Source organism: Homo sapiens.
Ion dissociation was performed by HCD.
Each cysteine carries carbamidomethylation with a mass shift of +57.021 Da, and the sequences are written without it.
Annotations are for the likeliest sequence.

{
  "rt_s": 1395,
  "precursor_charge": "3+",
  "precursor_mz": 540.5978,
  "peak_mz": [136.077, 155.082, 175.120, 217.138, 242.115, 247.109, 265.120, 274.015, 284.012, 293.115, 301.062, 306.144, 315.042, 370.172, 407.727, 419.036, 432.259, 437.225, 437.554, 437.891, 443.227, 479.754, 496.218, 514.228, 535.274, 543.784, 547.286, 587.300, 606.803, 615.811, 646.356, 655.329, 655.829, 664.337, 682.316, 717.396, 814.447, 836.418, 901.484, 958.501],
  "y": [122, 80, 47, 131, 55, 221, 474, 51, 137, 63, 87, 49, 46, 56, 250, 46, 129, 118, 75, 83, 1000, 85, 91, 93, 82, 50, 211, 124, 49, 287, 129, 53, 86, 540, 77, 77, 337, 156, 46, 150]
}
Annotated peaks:
175.120	y1
432.259	y3
547.286	y4
646.356	y5
717.396	y6
814.447	y7
407.727	y7^2
901.484	y8
958.501	y9
479.754	y9^2
543.784	y10^2
587.300	y11^2
615.811	y12^2
664.337	y13^2
443.227	y13^3
293.115	b2
535.274	y10-NH3^2
606.803	y12-H2O^2
655.329	y13-H2O^2
655.829	y13-NH3^2
265.120	a2
155.082	int(PG)
242.115	int(PGS)
370.172	int(PGSQ)
514.228	int(PGSQGS)
136.077	immonium Y
Putative peptide: EYPGSQGSPAVDKER, 0.99
PTMs: none
Calculated mass: 1618.7587 Da
Precursor error: +7.9 ppm
Explained intensity: 77%
Bond coverage: 12 of 14
Taxon: Homo sapiens
Observed mass: 1618.772 Da
Order taken from the database: E1-Y2, K13-E14